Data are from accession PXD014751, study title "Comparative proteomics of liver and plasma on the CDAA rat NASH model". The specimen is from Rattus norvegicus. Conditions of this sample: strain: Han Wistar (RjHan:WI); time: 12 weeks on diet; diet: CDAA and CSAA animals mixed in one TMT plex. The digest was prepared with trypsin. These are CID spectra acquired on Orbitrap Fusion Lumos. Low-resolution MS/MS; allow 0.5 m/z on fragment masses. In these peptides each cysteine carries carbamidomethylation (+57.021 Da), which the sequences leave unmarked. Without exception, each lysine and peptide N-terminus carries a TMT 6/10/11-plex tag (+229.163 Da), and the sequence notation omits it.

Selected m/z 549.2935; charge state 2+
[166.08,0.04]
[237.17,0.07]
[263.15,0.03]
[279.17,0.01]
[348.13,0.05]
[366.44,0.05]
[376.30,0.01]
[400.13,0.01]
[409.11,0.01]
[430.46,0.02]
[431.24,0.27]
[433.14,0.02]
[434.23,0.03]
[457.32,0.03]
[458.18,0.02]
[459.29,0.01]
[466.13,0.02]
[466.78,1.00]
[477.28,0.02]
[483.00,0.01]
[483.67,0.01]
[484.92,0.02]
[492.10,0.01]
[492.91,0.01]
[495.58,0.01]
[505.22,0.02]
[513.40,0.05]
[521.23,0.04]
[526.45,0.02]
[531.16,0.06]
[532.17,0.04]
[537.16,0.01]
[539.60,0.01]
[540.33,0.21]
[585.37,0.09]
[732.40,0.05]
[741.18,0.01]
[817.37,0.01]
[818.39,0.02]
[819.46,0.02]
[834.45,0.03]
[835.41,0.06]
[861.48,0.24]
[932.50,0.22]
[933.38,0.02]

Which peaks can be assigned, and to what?
y1 +F 166.08
y2 +A 237.17
y4 +FE 513.40
b2 +NI 457.32
b3 +Q 585.37
b4 +F 732.40
b5 +E 861.48
b6 +A 932.50
y3-H2O 348.13
p-H2O++ 540.33
b6 iso1 933.38

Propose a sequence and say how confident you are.
1. NIQFEAF 98%